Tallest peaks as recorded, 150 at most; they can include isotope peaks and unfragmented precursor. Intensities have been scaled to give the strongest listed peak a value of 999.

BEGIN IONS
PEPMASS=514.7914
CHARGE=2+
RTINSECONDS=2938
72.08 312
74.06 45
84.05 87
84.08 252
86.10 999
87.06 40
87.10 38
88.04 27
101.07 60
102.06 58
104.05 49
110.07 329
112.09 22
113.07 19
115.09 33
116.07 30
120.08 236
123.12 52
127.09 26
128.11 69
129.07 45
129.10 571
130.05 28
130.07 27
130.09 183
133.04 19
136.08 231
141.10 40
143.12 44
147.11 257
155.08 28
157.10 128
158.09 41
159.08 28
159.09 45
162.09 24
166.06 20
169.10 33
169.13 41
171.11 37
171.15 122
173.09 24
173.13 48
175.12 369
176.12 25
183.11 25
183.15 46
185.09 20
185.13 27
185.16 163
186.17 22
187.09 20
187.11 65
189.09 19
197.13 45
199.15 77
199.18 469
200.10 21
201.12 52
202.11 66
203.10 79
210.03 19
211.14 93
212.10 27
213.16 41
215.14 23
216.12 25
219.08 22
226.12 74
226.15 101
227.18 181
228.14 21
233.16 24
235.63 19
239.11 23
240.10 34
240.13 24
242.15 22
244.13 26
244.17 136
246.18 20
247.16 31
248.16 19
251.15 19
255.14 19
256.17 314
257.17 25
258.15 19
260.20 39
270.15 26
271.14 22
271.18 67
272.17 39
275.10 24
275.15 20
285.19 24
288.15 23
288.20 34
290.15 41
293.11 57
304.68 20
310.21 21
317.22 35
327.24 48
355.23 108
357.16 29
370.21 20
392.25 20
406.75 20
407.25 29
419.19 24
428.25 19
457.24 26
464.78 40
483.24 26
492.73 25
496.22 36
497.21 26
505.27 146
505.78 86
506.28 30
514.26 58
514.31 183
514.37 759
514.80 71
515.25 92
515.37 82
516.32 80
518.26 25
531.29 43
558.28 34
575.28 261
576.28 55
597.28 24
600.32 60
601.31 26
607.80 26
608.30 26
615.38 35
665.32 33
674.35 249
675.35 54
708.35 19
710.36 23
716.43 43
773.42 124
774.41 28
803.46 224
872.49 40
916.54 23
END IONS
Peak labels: 175.12 = y1 +R; 290.15 = y2 +D; 419.19 = y3 +E; 518.26 = y4 +V; 575.28 = y5 +G; 674.35 = y6 +V; 773.42 = y7 +V; 872.49 = y8 +V; 157.10 = b2 +GV; 256.17 = b3 +V; 355.23 = b4 +V; 158.09 = y1-NH3; 129.10 = a2; 327.24 = a4; 72.08 = immonium V; 84.05 = immonium E-H2O; 88.04 = immonium D; 102.06 = immonium E; 112.09 = immonium R-NH3; 176.12 = y1 M+1; 576.28 = y5 M+1; 675.35 = y6 M+1
Ranked matches:
1. GVVVVGVEDR, probability 99%
Theoretical neutral mass: 1027.5662 Da
Error: +2.0 ppm
Matched intensity: 25%
Bond coverage: 8 of 9
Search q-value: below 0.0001
Protein's organism: Mus musculus
Apparently also in the isolation window: LLSTVAQAVK [z=2] - 147.11 = y1; 227.18 = b2; 246.18 = y2; 317.22 = y3; 516.32 = y5; 615.38 = y6; 716.43 = y7; 803.46 = y8

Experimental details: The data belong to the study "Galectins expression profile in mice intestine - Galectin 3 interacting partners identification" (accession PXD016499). The sample was prepared from Mus musculus. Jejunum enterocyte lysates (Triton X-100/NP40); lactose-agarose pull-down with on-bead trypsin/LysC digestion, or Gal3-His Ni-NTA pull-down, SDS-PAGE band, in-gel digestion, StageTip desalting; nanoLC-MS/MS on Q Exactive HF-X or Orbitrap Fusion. Sample conditions: strain: C57BL/6; material: jejunum enterocytes. The enzyme used for digestion was trypsin. The fragmentation method was HCD.